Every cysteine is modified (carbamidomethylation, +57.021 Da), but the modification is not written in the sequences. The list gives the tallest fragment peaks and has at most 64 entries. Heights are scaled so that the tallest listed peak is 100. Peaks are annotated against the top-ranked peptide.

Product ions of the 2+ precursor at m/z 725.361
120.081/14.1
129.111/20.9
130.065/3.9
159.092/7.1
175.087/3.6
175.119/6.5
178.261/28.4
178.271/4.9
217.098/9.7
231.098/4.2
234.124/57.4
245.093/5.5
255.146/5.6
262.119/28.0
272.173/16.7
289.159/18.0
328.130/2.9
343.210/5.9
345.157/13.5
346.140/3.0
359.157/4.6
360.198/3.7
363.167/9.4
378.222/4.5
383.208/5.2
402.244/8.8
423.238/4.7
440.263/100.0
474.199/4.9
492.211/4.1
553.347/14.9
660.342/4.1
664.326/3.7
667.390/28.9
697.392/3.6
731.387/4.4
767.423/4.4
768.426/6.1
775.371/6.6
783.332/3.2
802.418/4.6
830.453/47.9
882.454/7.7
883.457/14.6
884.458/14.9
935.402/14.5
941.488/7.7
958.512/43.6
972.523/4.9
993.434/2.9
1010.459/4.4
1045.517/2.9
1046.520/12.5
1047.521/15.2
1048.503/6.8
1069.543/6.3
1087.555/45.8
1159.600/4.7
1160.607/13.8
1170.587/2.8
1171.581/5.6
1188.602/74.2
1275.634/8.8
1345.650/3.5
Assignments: 175.119 [y1 +R], 272.173 [y2 +P], 343.210 [y3 +A], 440.263 [y4 +P], 553.347 [y5 +I], 667.390 [y6 +N], 830.453 [y7 +Y], 958.512 [y8 +Q], 1087.555 [y9 +E], 1188.602 [y10 +T], 262.119 [b2 +NF], 363.167 [b3 +T], 492.211 [b4 +E], 783.332 [b6 +QY], 1010.459 [b8 +NI], 255.146 [y2-NH3], 423.238 [y4-NH3], 941.488 [y8-NH3], 1069.543 [y9-H2O], 1170.587 [y10-H2O], 1171.581 [y10-NH3], 245.093 [b2-NH3], 345.157 [b3-H2O], 346.140 [b3-NH3], 474.199 [b4-H2O], 993.434 [b8-NH3], 234.124 [a2], 231.098 [int(TE)], 359.157 [int(TEQ)], 120.081 [immonium F]
What it could be: {"NFTEQYNIPAPR": "firm, 99%"}
Chemical formula: C65H96N18O20
Monoisotopic mass: 1448.7048 Da
Bonds covered: 10 of 11
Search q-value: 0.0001
From protein: Carbamoyl-phosphate-synthetase protein (RHE_CH01519, Q2KA14)
Protein positions: 114-125
Protein's organism: Rhizobium etli
Observed mass: 1448.707 Da

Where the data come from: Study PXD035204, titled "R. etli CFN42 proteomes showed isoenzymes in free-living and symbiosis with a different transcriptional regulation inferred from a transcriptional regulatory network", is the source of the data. The origin of the sample is Rhizobium etli CFN 42. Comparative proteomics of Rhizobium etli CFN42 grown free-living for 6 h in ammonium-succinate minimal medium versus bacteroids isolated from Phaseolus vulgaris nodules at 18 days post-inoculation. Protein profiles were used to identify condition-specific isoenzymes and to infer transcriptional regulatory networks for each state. Protein digestion was performed with trypsin. Fragment spectra were generated by HCD and measured on LTQ.